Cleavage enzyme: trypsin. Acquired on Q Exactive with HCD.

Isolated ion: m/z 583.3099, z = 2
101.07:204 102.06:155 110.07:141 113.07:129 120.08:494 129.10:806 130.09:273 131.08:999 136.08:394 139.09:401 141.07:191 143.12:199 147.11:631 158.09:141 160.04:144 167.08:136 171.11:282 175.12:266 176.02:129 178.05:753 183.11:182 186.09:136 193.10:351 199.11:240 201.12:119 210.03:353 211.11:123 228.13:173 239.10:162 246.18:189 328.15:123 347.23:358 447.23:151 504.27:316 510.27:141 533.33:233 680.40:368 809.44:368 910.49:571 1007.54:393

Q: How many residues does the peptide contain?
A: 10 residues.

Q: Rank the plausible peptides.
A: (+57.02)-TPTEFSVTVK, probable, 90%

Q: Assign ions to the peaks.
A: 131.08 is a1; 129.10 is y1-H2O; 147.11 is y1; 910.49 is y8; 120.08 is imm. F; 1007.54 is y9; 809.44 is y7; 680.40 is y6; 347.23 is y3; 504.27 is y9++; 171.11 is int. PT-CO; 130.09 is y1-NH3; 199.11 is int. PT; 533.33 is y5; 246.18 is y2; 183.11 is int. VT-H2O; 228.13 is a2; 102.06 is imm. E; 447.23 is y8-NH3++; 328.15 is int. PTE; 201.12 is int. VT

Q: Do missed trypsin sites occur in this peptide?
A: No.

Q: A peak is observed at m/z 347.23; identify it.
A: That peak, m/z 347.23, is y3: the last 3 residues (TVK), charge 1+.